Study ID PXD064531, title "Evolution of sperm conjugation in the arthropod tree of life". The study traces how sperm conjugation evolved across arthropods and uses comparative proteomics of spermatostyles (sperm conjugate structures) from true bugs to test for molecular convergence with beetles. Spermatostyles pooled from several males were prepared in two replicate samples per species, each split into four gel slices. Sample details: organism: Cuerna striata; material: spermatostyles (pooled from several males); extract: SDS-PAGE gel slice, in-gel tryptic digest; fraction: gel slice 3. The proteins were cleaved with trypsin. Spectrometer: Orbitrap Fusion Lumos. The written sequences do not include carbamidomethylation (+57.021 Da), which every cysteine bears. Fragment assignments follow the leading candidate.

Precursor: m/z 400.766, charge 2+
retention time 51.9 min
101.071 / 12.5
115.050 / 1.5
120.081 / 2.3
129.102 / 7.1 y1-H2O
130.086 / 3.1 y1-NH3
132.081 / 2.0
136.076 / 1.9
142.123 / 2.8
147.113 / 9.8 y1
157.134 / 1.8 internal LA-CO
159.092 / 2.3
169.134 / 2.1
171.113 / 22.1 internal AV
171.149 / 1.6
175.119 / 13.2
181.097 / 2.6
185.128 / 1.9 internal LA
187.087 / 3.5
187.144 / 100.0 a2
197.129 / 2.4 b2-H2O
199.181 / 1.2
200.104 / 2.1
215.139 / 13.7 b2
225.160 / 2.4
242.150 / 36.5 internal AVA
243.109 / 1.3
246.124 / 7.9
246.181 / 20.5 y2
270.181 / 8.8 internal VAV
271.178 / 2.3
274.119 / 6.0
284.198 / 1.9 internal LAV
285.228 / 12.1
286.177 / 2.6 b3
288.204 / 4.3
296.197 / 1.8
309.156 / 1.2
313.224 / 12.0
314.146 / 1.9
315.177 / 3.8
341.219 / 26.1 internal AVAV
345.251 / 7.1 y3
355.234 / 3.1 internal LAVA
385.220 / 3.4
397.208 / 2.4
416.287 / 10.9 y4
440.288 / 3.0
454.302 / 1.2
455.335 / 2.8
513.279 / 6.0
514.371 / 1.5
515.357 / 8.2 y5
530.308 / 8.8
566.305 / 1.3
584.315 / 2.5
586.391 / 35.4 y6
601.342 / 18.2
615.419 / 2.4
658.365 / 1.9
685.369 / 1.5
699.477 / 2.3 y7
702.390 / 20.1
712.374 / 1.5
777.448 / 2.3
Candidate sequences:
#1 TLAVAVVK, probability 99%
Chemical formula: C37H69N9O10 | Calculated mass: 799.5167 Da | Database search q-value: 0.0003 | Protein: Transferrin-like domain-containing protein (g.39936, A0A1B6FGR9) | Location: 89-96